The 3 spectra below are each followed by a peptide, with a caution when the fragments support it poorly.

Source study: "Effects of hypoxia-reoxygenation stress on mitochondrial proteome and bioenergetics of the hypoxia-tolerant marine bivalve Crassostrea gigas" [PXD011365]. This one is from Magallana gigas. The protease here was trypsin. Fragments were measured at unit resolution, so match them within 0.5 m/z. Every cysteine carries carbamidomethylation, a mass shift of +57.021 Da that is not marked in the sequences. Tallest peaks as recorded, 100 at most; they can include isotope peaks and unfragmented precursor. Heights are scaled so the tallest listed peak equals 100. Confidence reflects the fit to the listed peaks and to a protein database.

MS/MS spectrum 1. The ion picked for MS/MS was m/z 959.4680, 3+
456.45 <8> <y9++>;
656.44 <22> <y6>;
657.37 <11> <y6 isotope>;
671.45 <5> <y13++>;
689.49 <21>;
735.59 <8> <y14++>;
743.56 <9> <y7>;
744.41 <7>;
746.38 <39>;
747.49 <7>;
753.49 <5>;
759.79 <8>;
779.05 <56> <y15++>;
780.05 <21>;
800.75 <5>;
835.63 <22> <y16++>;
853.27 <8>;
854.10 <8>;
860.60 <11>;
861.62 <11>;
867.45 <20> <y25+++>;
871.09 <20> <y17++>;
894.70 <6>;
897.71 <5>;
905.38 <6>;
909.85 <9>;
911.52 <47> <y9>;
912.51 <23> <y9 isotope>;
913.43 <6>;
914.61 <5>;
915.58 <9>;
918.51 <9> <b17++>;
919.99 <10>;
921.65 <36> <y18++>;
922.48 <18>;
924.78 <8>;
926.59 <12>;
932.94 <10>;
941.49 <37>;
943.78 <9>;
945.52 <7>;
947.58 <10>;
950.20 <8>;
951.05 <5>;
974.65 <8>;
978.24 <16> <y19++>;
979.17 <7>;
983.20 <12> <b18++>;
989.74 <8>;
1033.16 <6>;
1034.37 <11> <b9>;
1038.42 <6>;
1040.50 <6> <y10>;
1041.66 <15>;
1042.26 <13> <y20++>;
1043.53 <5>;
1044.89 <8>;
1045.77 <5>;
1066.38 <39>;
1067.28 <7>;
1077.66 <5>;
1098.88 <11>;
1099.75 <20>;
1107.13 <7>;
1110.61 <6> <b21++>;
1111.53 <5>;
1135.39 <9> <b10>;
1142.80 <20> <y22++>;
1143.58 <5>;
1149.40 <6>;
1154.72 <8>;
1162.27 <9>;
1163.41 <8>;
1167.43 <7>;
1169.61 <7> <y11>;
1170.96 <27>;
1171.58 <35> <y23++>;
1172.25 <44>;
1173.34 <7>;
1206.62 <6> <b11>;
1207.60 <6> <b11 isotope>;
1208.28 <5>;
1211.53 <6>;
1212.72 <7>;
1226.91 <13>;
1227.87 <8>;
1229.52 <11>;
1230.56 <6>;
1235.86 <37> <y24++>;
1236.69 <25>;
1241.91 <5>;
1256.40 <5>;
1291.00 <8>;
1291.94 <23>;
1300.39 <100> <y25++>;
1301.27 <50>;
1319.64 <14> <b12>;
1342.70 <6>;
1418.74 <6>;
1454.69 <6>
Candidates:
1) YIEEGSNQITAISKGDEEPASPEAARL at M+1 - 0.80
2) YIEEGSN[Deamidated]QITAISKGDEEPASPEAARL - 0.05

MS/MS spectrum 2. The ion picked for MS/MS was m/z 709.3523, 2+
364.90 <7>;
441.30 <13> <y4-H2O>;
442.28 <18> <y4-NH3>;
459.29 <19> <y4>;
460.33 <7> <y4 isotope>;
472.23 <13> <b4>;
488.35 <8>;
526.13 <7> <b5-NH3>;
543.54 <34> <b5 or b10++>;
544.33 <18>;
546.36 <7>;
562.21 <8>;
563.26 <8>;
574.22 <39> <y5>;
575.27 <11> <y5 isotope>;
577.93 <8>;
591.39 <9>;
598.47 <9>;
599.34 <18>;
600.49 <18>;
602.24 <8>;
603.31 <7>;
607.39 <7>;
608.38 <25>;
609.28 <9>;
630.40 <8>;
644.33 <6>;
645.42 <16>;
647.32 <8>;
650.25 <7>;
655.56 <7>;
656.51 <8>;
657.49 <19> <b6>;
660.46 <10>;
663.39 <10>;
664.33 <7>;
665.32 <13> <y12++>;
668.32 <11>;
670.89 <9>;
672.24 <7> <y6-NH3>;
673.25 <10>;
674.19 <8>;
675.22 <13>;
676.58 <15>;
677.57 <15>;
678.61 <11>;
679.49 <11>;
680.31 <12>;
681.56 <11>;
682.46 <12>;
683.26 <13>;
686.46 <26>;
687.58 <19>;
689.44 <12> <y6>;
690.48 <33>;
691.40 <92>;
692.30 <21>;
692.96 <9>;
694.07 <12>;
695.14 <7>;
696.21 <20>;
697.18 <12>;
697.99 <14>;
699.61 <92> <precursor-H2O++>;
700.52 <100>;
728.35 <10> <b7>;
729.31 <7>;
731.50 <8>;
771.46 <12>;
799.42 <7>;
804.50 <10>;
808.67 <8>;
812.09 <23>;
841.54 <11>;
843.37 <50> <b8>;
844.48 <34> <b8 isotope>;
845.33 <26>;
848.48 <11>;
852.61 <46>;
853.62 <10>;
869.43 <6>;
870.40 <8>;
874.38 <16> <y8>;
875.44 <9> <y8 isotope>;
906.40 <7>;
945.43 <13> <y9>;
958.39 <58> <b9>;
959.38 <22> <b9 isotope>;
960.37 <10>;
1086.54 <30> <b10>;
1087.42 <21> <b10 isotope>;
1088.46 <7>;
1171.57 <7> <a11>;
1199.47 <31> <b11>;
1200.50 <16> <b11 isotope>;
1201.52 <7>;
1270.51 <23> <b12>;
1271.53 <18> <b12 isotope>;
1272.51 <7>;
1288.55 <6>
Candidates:
1) SRVEANADDQIAK at M+1 - 0.90

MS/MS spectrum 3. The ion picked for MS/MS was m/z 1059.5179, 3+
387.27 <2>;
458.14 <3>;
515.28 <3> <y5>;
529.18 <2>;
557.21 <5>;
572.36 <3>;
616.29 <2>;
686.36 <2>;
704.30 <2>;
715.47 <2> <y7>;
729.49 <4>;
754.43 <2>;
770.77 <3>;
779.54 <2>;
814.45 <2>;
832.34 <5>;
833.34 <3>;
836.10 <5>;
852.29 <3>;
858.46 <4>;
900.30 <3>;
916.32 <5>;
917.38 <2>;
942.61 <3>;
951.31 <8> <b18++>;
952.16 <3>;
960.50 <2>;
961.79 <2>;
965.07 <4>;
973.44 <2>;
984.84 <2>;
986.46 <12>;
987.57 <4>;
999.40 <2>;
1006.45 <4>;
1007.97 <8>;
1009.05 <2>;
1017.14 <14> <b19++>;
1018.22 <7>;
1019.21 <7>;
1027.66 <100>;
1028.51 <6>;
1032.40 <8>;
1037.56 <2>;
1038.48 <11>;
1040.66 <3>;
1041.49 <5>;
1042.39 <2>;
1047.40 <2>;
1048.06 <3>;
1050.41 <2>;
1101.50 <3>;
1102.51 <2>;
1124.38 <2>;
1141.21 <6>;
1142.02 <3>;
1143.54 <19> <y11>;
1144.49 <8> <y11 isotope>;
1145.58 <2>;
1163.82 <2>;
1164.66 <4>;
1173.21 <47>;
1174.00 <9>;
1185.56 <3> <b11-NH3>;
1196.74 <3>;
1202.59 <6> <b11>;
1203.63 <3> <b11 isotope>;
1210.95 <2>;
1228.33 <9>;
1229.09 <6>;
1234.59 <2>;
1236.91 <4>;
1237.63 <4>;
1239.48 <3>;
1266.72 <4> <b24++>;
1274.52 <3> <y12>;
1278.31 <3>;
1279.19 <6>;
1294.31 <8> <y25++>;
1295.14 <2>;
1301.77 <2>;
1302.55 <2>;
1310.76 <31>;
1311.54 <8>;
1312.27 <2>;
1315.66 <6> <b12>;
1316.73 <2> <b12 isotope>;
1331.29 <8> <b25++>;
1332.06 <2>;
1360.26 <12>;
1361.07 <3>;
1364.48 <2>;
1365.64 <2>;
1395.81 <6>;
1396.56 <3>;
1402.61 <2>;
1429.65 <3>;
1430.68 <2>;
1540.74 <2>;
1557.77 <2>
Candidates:
1) FVQLTPESGKDLPTMEGAMPAMEAEPGTLK at M+1 - 0.90